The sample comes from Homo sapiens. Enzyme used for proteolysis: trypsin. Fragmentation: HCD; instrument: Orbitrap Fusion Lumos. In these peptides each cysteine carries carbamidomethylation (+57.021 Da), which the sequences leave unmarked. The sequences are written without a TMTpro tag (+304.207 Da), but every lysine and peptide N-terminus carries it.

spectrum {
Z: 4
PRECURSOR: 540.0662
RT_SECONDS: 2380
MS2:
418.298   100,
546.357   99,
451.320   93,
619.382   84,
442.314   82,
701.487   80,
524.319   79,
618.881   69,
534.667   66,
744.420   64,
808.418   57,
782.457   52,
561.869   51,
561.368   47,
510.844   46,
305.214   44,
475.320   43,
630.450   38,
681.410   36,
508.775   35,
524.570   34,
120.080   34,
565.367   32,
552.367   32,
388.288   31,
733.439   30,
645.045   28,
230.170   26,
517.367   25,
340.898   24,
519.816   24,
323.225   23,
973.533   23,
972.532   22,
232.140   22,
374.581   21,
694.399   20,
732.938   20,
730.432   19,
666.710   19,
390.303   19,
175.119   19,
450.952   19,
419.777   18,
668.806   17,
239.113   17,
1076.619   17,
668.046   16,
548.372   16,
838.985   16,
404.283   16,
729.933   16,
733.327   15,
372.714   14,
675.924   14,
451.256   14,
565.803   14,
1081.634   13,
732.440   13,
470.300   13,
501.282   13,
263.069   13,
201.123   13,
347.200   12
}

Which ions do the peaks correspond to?
305.214	intact tag
340.898	y3+++
374.581	y4+++
390.303	a1+
418.298	b1+
442.314	y2++
451.320	y1+
475.320	b2+
510.844	y3++
546.357	b3+
552.367	y4-H2O++
561.368	y4++
561.869	y4++ isotope
618.881	y5++
619.382	y5++ isotope
732.938	y7++
733.439	y7++ isotope
744.420	b5-CH4SO+
808.418	b5+
972.532	b7-CH4SO+
973.533	b7-CH4SO+ isotope

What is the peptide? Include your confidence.
LGAM(ox)DIDTHKK
Confidence: confident

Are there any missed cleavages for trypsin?
1 altogether: after K10.

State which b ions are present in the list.
b1, b2, b3 and b5.

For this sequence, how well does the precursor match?
Theoretical m/z 540.0684; mass error -4.1 ppm.

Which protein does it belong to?
WD repeat-containing protein 43 (WDR43, Q15061), residues 442 to 452.